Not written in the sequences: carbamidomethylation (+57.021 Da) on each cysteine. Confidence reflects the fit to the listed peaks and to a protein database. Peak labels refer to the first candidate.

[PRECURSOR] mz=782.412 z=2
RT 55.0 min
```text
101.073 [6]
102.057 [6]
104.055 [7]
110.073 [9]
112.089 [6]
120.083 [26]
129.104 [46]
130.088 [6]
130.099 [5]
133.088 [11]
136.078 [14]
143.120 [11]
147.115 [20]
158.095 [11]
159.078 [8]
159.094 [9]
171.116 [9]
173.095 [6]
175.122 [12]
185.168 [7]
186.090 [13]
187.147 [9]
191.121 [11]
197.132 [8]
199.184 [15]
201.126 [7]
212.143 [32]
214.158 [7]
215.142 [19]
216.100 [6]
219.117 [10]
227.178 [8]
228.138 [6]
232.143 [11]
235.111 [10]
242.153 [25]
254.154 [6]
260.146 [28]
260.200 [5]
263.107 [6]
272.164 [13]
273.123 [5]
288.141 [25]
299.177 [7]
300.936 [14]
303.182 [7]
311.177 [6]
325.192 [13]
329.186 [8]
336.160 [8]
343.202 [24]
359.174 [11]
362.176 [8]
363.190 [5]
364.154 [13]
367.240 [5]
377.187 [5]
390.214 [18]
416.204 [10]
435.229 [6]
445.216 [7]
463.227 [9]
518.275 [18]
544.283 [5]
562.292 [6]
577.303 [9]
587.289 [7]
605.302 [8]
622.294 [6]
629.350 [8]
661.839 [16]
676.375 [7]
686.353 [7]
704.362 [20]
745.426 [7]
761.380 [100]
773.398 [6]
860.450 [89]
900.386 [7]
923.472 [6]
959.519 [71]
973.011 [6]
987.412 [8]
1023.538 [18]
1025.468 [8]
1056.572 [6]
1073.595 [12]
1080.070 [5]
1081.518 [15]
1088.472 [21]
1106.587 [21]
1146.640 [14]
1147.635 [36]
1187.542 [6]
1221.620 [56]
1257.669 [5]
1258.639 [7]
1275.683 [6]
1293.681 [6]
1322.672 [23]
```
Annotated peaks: 101.073 a(2), 112.089 R-NH3 immonium, 120.083 F immonium, 143.120 internal-GI-CO, 158.095 y(1)-NH3, 159.078 internal-SA, 159.094 W immonium, 171.116 internal-GI, 175.122 y(1), 187.147 internal-IT-CO, 197.132 internal-IT-H2O, 214.158 a(3), 215.142 internal-IT, 216.100 internal-QS, 232.143 y(2), 235.111 internal-N(deam)F-CO, 242.153 b(3), 254.154 internal-GIT-H2O, 263.107 internal-N(deam)F, 272.164 internal-GIT, 303.182 y(3), 325.192 b(4)-H2O, 343.202 b(4), 362.176 internal-N(deam)FV, 364.154 internal-TN(deam)F, 390.214 y(4), 463.227 internal-TN(deam)FV, 518.275 y(5), 577.303 a(6), 587.289 b(6)-H2O, 605.302 b(6), 661.839 y(12) 2+, 686.353 b(7)-H2O, 761.380 y(7), 773.398 parent-H2O 2+, 959.519 y(9), 1106.587 y(10), 1221.620 y(11), 1322.672 y(12)
Candidate peptides:
1. AGITN(deam)FVVGWQSAGR (confidence 0.99)
Mods: deamidation on N5 | Chemical formula: C70H106N20O21 | Share of listed intensity explained: 47% | Backbone bonds with an ion: 10 of 14 | Protein: Coproporphyrin III ferrochelatase (hemH, A0A2X0R689) | Residues: 210-224 | Protein's organism: Brochothrix thermosphacta | Order not fixed by the main ion series: A1-I3, G9-W10

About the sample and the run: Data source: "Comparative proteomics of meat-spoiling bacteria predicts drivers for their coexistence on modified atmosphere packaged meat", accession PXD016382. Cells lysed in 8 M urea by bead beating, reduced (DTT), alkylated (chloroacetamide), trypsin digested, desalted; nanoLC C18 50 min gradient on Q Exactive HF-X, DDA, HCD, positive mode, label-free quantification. Experimental condition: material: bacterial cells; medium: meat simulation medium; time: exponential growth phase. The peptides come from proteins digested with trypsin. Instrument: Q Exactive HF-X (fragmentation by HCD).